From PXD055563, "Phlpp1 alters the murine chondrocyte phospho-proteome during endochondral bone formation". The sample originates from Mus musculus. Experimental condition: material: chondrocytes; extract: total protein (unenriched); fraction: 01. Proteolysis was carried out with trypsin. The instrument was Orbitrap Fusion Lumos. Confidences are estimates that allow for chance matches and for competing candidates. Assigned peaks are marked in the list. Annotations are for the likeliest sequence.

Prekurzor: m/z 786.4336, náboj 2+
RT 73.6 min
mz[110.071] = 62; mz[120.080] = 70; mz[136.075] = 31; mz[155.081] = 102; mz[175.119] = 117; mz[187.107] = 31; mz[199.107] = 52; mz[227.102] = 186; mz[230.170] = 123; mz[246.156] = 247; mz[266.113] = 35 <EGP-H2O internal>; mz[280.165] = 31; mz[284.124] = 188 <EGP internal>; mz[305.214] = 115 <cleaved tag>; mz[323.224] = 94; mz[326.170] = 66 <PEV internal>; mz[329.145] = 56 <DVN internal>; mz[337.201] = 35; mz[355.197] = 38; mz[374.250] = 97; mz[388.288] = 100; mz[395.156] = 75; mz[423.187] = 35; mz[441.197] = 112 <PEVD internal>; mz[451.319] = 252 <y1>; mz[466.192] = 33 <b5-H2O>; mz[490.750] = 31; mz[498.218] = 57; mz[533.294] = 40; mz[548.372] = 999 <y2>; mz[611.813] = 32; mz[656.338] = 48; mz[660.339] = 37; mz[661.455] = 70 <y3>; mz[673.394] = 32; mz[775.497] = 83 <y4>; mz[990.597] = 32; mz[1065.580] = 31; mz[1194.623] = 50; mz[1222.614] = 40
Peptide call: AEGPEVDVNLPK[+304.2071], 80%; alternatively none of these, 20%
Measured neutral mass: 1570.853 Da